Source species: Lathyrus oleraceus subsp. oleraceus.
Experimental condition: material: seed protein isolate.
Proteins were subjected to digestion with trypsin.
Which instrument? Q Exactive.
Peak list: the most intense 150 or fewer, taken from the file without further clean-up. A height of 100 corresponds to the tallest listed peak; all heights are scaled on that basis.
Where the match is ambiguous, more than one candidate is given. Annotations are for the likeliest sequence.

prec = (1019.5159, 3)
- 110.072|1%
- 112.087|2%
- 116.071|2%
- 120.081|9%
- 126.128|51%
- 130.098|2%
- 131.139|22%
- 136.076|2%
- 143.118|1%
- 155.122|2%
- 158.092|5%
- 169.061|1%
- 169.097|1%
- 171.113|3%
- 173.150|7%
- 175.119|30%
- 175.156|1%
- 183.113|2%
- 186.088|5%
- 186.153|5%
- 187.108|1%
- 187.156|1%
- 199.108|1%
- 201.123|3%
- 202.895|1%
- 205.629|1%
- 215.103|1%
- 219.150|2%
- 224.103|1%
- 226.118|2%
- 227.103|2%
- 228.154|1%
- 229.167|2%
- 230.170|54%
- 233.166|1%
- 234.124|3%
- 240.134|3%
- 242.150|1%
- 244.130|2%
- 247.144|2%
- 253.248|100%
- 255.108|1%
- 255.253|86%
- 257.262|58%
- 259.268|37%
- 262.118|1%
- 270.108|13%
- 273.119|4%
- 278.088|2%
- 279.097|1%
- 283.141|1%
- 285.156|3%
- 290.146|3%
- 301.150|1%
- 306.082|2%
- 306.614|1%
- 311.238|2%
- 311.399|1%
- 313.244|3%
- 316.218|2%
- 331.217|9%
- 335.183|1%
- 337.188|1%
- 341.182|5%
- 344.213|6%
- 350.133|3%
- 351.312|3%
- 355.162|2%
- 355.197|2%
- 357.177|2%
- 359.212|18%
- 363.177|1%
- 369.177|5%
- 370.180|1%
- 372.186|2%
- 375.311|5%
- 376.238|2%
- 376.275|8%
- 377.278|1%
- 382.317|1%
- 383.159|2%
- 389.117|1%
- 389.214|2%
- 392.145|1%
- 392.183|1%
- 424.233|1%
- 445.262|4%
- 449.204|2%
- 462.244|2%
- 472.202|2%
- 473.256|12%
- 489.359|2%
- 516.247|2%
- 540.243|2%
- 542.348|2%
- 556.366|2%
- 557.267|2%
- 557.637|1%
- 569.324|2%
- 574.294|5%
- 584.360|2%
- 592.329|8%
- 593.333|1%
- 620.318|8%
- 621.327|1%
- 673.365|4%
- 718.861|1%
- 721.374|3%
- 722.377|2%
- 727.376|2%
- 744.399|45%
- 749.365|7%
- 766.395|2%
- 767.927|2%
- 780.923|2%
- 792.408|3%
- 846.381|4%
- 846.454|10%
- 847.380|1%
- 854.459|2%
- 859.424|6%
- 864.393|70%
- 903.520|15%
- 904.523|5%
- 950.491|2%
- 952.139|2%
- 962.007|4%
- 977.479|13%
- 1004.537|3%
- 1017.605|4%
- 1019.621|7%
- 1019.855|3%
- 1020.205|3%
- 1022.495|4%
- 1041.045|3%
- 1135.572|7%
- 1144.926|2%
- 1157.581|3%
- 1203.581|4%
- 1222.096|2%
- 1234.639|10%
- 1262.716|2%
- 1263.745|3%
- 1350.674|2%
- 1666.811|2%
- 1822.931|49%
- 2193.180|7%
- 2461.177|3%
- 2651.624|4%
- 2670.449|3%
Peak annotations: 112.087 immonium R-NH3 | 120.081 immonium F | 126.128 tag reporter | 131.139 tag reporter | 136.076 immonium Y | 158.092 y1-NH3 | 175.119 y1 | 230.170 whole tag | 273.119 y2-NH3 | 285.156 int. VGQ | 290.146 y2 | 331.217 a1 | 337.188 y6++ | 350.133 int. YDA | 359.212 b1 | 372.186 y3-NH3 | 389.214 y3 | 392.145 int. FED | 392.183 int. IYD | 445.262 a2 | 449.204 int. YDAV | 473.256 b2 | 557.267 y5-NH3 | 574.294 y5 | 584.360 int. PEK[TMT6plex] | 592.329 a3 | 593.333 a3 isotope | 620.318 b3 | 621.327 b3 isotope | 673.365 y6 | 721.374 a4 | 722.377 a4 isotope | 727.376 y7-NH3 | 744.399 y7 | 749.365 b4 | 780.923 b9++ | 846.381 b5-H2O | 846.454 int. PEK[TMT6plex]FD | 847.380 b5-H2O isotope | 854.459 b10++ | 859.424 y8 | 864.393 b5 | 977.479 b6 | 1022.495 y9 | 1135.572 y10 | 1203.581 b8 | 1234.639 y11 | 1822.931 b11 | 2193.180 y17
Leading candidate: [TMT6plex]-ENFEDLPEK[TMT6plex]FDVIYDAVGQVDR
Estimated confidence: 90%
PTMs: a TMT 6/10/11-plex tag on the N-terminus and a TMT 6/10/11-plex tag on K9
Molecular formula: C132[13C]8H212N30[15N]2O44
Protein: Enoyl reductase (ER) domain-containing protein (KIW84_012628, A0A9D5BI80)
Species: Pisum sativum
Precursor neutral mass: 3055.526 Da
Residues the ladder does not order: P7-E8, G18-Q19